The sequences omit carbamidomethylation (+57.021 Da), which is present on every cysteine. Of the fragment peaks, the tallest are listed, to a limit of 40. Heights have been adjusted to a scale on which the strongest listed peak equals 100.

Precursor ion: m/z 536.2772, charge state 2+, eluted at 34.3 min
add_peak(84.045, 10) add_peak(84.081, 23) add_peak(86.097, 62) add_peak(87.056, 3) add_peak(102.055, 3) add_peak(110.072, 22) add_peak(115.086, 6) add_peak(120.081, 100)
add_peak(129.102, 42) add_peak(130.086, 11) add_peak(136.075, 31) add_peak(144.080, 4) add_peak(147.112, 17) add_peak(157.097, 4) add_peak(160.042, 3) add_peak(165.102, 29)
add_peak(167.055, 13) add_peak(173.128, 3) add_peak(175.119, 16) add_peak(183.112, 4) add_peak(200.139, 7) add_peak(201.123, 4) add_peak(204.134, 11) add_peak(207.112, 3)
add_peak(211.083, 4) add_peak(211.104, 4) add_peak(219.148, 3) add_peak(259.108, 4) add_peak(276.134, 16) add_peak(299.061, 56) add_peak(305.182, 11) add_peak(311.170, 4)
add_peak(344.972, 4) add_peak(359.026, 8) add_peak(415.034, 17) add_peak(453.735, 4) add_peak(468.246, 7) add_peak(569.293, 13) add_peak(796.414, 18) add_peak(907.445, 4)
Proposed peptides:
1. FQNITYTGK (very strong)
PTMs: none | Formula: C49H74N12O15 | Theoretical neutral mass: 1070.5397 Da | Precursor mass error: +0.2 ppm | Explained intensity: 63% | Cleavages seen: 6 of 8 | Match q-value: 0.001 | Peptide ends: one end was not made by the enzyme
Assignments: 147.11 [y1], 204.13 [y2], 305.18 [y3], 468.25 [y4], 569.29 [y5], 796.41 [y7], 276.13 [b2], 129.10 [y1-H2O], 130.09 [y1-NH3], 453.74 [y8-H2O 2+], 259.11 [b2-NH3], 84.05 [immonium Q-NH3], 84.08 [immonium K-NH3], 86.10 [immonium L/I], 87.06 [immonium N], 120.08 [immonium F], 136.08 [immonium Y]

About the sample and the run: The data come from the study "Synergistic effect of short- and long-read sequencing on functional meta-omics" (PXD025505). Experimental condition: organism: human gut metagenome; material: feces; clinical group: healthy; extract: protein fraction from sequential DNA/RNA/protein extraction, in-gel tryptic digest. The peptides result from digestion with trypsin. Instrument: Q Exactive HF.